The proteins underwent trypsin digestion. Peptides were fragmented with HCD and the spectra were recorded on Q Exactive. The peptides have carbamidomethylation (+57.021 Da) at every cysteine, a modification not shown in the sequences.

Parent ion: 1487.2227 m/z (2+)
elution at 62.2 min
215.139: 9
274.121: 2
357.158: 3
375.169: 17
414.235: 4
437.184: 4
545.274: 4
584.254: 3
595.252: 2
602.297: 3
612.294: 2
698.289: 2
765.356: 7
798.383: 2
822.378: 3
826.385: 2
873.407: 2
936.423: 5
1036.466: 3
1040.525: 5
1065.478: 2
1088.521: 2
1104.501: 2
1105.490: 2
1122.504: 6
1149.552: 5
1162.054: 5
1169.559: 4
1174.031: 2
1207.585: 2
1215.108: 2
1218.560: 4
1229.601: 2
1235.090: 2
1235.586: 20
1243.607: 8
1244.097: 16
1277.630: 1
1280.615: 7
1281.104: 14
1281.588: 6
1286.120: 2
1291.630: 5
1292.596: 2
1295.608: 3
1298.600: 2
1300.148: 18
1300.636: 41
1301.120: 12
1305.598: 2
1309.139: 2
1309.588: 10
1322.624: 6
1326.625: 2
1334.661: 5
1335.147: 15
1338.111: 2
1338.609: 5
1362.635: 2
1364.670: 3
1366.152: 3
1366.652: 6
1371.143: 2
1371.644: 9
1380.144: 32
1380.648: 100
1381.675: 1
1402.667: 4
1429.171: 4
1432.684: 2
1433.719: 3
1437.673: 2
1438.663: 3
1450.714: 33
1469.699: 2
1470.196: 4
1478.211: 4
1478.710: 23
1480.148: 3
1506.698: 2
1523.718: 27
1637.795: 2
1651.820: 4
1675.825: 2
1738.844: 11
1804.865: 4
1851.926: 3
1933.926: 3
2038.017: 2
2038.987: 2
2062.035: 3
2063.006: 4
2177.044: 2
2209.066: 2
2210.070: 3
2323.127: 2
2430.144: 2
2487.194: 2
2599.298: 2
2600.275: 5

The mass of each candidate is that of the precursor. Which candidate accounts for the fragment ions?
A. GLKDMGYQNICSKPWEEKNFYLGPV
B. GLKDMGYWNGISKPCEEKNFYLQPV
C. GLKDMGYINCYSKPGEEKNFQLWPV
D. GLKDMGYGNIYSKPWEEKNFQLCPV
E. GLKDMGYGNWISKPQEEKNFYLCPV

Select E (GLKDMGYGNWISKPQEEKNFYLCPV). Matched ions (b and y): 11 for A, 19 for B, 9 for C, 16 for D and 35 for E.

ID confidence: confident, 99%
Explained peaks:
1380.648 → b23^2+i
1450.714 → b13
1380.144 → b23^2
1523.718 → y12
1478.710 → parent-NH3^2
1235.586 → b11
1300.148 → b22^2
375.169 → y3
1738.844 → y14
215.139 → y2
1371.644 → b23-NH3^2
1243.607 → b21^2
765.356 → b7
1280.615 → y21^2
1122.504 → b10
1322.624 → b12
1281.588 → y10-NH3
936.423 → b9
1338.609 → y22^2+i
1162.054 → b20^2
1291.630 → b22-NH3^2
1040.525 → y8
545.274 → b5
1651.820 → y13
1478.211 → parent-H2O^2
414.235 → b4
1169.559 → y9
437.184 → int YLC
1804.865 → b16
1218.560 → b11-NH3
2210.070 → y18+i
1851.926 → y15
2062.035 → b18
1933.926 → b17
357.158 → y3-H2O
822.378 → b8
602.297 → b6
584.254 → int FYLC
2599.298 → b22
1371.143 → b23-H2O^2
1675.825 → b15
1506.698 → y12-NH3
1298.600 → y10
1338.111 → y22^2
2038.017 → y16
1305.598 → b12-NH3
2323.127 → b20
1207.585 → a11
2209.066 → y18
1105.490 → b10-NH3
1235.090 → b21-NH3^2
1088.521 → b19^2
1432.684 → b13-H2O
612.294 → int PQEEK
798.383 → y6
1104.501 → b10-H2O
274.121 → int LC